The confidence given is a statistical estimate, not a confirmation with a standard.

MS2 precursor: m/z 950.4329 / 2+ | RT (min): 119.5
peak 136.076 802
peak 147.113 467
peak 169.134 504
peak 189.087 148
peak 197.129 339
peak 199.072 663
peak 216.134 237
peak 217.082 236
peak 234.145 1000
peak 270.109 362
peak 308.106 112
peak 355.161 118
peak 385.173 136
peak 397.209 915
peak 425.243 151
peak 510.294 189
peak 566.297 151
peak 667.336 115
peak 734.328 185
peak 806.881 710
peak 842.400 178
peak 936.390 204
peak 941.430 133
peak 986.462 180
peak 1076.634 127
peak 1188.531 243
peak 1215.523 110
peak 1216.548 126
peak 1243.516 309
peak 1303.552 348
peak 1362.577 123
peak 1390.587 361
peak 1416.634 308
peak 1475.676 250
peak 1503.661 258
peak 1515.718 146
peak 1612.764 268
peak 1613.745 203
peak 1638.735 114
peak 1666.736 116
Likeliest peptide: DTAPVLDSDGSYFIYSK + a sodium ion in place of a proton (+21.982 Da) (site open) (0.90)
Neutral mass: 1898.851 Da
Labelled peaks: y1 = 147.11; y2 = 234.15; y3 = 397.21; y4 = 510.29; y11 = 1303.55; y12 = 1416.63; y14 = 1612.76; y14^2 = 806.88; y15^2 = 842.40; b2 = 217.08; b4 = 385.17; b7 = 734.33; b9 = 936.39; b12 = 1243.52; b13 = 1390.59; b14 = 1503.66; b15 = 1666.74; y2-18 = 216.13; b2-18 = 199.07; b3-18 = 270.11; a2 = 189.09; a12 = 1215.52; a14 = 1475.68; a15 = 1638.74; p-18^2 = 941.43; internal PV-28 = 169.13; internal PV = 197.13; imm. Y = 136.08

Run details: The protein sample was treated with trypsin for digestion. The spectra come from Q Exactive HF, and fragmentation was by HCD.